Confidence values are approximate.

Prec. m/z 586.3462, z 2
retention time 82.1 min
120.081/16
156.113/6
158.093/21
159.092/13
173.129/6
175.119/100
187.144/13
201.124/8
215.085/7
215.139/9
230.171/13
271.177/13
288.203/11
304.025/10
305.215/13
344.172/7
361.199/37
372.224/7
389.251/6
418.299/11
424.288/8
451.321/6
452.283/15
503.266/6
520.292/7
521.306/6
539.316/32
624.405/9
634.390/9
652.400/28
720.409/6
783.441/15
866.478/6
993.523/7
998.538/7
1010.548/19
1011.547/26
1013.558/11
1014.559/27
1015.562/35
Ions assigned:
y(1) +R	175.119
y(2) +L	288.203
y(3) +T	389.251
y(4) +M	520.292
y(6) +SI	720.409
b(1) +(+304.21)-F	452.283
b(2) +S	539.316
b(3) +I	652.400
b(4) +M	783.441
y(1)-NH3	158.093
y(2)-NH3	271.177
y(3)-NH3	372.224
y(4)-NH3	503.266
b(2)-H2O	521.306
b(3)-H2O	634.390
b(5)-H2O	866.478
a(1)	424.288
a(3)	624.405
SI-CO internal	173.129
TL-CO internal	187.144
SI internal	201.124
TL internal	215.139
imm. F	120.081
whole tag	305.215
Top candidate: (+304.21)-FSIMTLR
Match confidence: 0.50
Other contenders: (+304.21)-FSLMTLR, 0.50
The sequence fits with Ile and with Leu.
Neutral mass: 1170.678 Da

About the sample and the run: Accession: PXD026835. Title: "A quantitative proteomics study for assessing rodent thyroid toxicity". The sample was sourced from Rattus norvegicus. Digestion of the proteins employed trypsin. Fragment spectra were generated by HCD and measured on Q Exactive HF.